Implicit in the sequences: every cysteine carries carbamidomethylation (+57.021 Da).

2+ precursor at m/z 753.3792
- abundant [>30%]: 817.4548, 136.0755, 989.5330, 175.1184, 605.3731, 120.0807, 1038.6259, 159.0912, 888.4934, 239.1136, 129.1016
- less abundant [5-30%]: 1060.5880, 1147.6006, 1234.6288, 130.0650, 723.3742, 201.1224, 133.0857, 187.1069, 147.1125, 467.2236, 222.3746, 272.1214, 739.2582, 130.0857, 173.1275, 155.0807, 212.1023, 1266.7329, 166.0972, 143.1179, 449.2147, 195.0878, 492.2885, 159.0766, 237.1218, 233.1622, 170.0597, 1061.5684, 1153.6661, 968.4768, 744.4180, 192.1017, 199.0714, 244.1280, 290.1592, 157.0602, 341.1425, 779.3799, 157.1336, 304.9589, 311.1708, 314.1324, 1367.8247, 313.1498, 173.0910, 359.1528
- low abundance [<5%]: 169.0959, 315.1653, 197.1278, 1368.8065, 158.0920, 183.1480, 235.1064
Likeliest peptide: GDVSSATAPDLGFLR (99%)
Modified residues: none
Calculated monoisotopic mass: 1504.7522 Da
Mass error: -5.5 ppm
Cleavages seen: 8 of 14
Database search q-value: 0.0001
Organism: Mus musculus
Annotation:
175.1184,y1
492.2885,y4
605.3731,y5
817.4548,y7
888.4934,y8
989.5330,y9
1147.6006,y11
1234.6288,y12
272.1214,b3
359.1528,b4
158.0920,y1-17
341.1425,b4-18
244.1280,a3
155.0807,int. AT-18
159.0766,int. SA
169.0959,int. AP
173.0910,int. AT
187.1069,int. VS
120.0807,immonium F

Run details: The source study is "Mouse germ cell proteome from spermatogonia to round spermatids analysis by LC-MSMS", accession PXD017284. The sample derives from Mus musculus. Proteins were proteolysed with trypsin. Precursors were fragmented using HCD; instrument: Q Exactive HF.